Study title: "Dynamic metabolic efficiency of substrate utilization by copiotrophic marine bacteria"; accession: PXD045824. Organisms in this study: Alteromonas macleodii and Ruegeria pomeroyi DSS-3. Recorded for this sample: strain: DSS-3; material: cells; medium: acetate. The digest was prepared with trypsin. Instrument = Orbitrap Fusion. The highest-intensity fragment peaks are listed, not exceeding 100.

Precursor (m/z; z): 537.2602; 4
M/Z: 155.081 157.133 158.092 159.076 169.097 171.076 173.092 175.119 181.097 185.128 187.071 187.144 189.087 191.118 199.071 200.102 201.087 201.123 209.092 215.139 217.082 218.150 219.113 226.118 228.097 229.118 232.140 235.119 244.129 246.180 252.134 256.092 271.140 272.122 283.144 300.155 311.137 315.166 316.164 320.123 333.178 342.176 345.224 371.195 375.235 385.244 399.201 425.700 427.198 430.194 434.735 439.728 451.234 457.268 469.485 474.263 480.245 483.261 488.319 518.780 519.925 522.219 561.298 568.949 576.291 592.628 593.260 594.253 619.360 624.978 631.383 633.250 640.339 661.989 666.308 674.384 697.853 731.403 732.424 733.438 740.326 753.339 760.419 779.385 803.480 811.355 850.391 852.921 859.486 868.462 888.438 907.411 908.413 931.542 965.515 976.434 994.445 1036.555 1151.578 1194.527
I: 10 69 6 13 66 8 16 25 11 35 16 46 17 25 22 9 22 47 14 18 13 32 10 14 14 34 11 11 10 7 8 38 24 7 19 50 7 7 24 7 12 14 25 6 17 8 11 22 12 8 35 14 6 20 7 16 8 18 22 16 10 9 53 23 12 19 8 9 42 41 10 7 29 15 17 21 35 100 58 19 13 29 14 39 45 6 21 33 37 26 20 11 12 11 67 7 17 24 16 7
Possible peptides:
1) GSEPAFYDKDAPHGLSELGR (99%)
Modifications: none | Molecular formula: C94H140N26O32 | Error: -0.5 ppm | Matched intensity: 38% | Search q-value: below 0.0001 | Organism: Ruegeria pomeroyi | Precursor neutral mass: 2145.012 Da
Annotated peaks:
y1-NH3	158.092
y1	175.119
y2	232.140
b3-H2O	256.092
int. KDA	315.166
int. PAF	316.164
y3	345.224
int. DKDA	430.194
y8^2+	434.735
y4	474.263
y9^2+	483.261
y10^2+	518.780
y14^3+	519.925
int. YDKD	522.219
y5	561.298
y15^3+	568.949
y11^2+	576.291
y16^3+	592.628
int. PAFYD	594.253
y17^3+	624.978
y12^2+	640.339
y6	674.384
y13^2+	697.853
y7	731.403
y14^2+	779.385
y15^2+	852.921
y8	868.462
y16^2+	888.438
y9	965.515
y10	1036.555
y11	1151.578
Likely interfering peptide: ALDIAESGPSEGFDAK, charge 3, m/z 536.26; its peaks: b2 185.128, y2 218.150, b3 300.155, y3 333.178, y4 480.245, y6 666.308, y7 753.339, y8 850.391, y9 907.411, y10 994.445, y12 1194.527